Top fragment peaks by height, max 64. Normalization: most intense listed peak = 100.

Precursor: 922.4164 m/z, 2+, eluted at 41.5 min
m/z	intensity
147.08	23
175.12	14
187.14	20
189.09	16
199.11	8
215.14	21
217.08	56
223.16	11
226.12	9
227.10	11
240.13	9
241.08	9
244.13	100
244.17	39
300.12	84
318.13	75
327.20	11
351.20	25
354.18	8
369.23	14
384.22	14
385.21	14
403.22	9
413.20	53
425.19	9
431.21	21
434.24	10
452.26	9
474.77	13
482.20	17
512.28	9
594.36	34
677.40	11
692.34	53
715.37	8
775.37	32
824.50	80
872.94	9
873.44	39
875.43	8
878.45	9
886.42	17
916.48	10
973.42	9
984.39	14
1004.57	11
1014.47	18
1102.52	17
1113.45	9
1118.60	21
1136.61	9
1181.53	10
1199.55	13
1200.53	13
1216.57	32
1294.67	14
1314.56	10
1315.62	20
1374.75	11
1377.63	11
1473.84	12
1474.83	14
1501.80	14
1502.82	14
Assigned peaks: 300.12 -> b3-H2O, 318.13 -> b3, 217.08 -> b2, 692.34 -> y6, 413.20 -> b4-H2O, 244.17 -> y2, 594.36 -> y6-H3PO4, 775.37 -> y7-H3PO4, 1216.57 -> y11-H3PO4, 215.14 -> internal TL, 431.21 -> b4, 187.14 -> internal TL-CO, 482.20 -> y4, 1102.52 -> y10-H3PO4, 189.09 -> a2, 384.22 -> y4-H3PO4, 984.39 -> y8-NH3, 327.20 -> y3-H3PO4, 1314.56 -> y11, 403.22 -> a4, 512.28 -> b5-H2O, 425.19 -> y3, 715.37 -> b7
Rank 1: SETLVNAQQT[Phospho]PLGT[Phospho]PK
Probability: 99%
PTMs: phosphorylation on T10 and phosphorylation on T14 | Formula: C72H124N20O32P2 | Intensity explained: 48% | Species: Mus musculus | Order not fixed by the main ion series: S1-E2, N6-A7, Q8-T10, P11-L12, P15-K16

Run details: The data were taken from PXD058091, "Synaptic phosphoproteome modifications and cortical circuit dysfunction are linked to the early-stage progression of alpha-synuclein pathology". The sample analysed here came from Mus musculus. Conditions of this sample: strain: C57; material: sensorimotor cortex homogenate; treatment: alpha-synuclein preformed fibrils; time: 3 months post-injection; extract: phosphopeptide enrichment (PolyMAC). The peptides come from proteins digested with trypsin. Instrument: Orbitrap Fusion Lumos (fragmentation by HCD).